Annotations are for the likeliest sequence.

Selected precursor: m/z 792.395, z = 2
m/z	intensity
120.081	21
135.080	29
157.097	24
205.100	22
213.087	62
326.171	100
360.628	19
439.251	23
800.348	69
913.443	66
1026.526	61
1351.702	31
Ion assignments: imm(F) at 120.08; a2 at 205.10; internal PD at 213.09; internal PDI at 326.17; y7 at 800.35; y8 at 913.44; y9 at 1026.53; y12 at 1351.70
Possible sequences:
1) TMPDILLSSFNSMK (prob. 90%)
PTMs: none | Chemical formula: C69H114N16O22S2 | Calculated monoisotopic mass: 1582.7735 Da | Taxon: Saccharomyces cerevisiae | Residues the ladder does not order: T1-M2, P3-I5, S8-K14

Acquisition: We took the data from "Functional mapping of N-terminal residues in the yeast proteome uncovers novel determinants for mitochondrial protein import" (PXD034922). The analysed material came from Saccharomyces cerevisiae. The study tests whether N-terminal acetyltransferases NatA, NatB and NatC bind translating ribosomes that make specific sets of proteins, especially mitochondrial precursors for NatC. Protein A-tagged catalytic subunits (Ard1p, Nat3p, Mak3p) were immunoprecipitated by selective translating ribosome affinity purification, with an untagged strain as control. Co-purified proteins were identified by label-free LC-MS/MS in two independent experiments. Conditions of this sample: strain: BY4741; material: cells; genotype: MAK3-protein A tagged; treatment: bait Mak3p (NatC); extract: IgG affinity purification of translating ribosomes (sel-TRAP). Digest: trypsin. Setup: Q Exactive, HCD.